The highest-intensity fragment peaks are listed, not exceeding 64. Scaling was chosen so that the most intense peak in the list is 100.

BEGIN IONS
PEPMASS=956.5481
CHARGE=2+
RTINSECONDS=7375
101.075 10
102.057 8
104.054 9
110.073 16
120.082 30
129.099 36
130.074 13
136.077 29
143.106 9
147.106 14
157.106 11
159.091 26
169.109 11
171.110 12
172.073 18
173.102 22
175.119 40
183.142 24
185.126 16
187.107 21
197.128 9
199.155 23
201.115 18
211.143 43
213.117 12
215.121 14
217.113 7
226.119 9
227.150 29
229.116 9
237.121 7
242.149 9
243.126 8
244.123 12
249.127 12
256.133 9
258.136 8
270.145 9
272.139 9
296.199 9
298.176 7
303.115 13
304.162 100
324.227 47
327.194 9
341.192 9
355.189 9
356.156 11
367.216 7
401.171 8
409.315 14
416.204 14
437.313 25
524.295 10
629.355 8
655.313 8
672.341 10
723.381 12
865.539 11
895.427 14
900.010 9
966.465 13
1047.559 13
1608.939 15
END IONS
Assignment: IPLILSLDIYVPRDER
Estimated probability: 50%
Not ruled out: IPLLLSLDIYVPRDER, probability 50%
These differ only by I and L, which have the same mass.
Precursor neutral mass: 1911.082 Da
Interpreted peaks (top candidate):
136.077	immonium Y
175.119	y1
211.143	b2
304.162	y2
324.227	b3
409.315	a4
437.313	b4
655.313	y5-NH3
672.341	y5
865.539	b8
900.010	y15++
1047.559	y8
1608.939	b14

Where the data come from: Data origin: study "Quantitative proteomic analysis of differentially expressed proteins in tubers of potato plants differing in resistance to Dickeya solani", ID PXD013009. The origin of the sample is Solanum tuberosum. Sample conditions: material: tuber tissue. Digestion enzyme: trypsin. The peptides were measured on Q Exactive.